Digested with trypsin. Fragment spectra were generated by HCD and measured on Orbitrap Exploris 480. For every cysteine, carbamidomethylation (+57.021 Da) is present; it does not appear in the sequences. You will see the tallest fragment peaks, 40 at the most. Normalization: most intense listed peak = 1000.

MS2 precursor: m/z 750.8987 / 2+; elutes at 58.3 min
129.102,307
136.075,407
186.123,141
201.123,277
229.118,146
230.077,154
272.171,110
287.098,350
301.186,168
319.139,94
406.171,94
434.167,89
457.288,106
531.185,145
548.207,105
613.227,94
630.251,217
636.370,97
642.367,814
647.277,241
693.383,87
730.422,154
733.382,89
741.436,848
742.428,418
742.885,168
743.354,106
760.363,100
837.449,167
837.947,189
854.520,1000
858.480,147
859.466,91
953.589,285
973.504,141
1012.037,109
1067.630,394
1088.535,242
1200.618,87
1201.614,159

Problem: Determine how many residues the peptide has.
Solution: 14 residues long.

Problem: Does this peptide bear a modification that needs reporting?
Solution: None.

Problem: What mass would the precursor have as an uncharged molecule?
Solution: 1499.783 Da, from (m/z − 1.00728) × 2.

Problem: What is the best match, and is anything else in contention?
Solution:
1. DNGFNVIVGQRPGK: 99%

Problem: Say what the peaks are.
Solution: [(129.102, "y1-H2O"), (186.123, "y2-H2O"), (230.077, "b2"), (287.098, "b3"), (301.186, "y3"), (319.139, "internal-NGF"), (406.171, "a4"), (434.167, "b4"), (457.288, "y4"), (531.185, "b5-NH3"), (548.207, "b5"), (630.251, "b6-NH3"), (636.370, "y12(2+)"), (642.367, "y6"), (647.277, "b6"), (693.383, "y13(2+)"), (741.436, "y7"), (760.363, "b7"), (854.520, "y8"), (953.589, "y9"), (1067.630, "y10"), (1200.618, "b11")]

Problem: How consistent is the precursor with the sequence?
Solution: The mass error is -1.1 ppm, as the calculated m/z is 750.8995.

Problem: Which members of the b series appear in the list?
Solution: b2, b3, b4, b5, b6, b7 and b11.

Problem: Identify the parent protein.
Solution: Ketol-acid reductoisomerase (ilvC, A0A412YDC4, Bacteroides intestinalis), residues 51 to 64.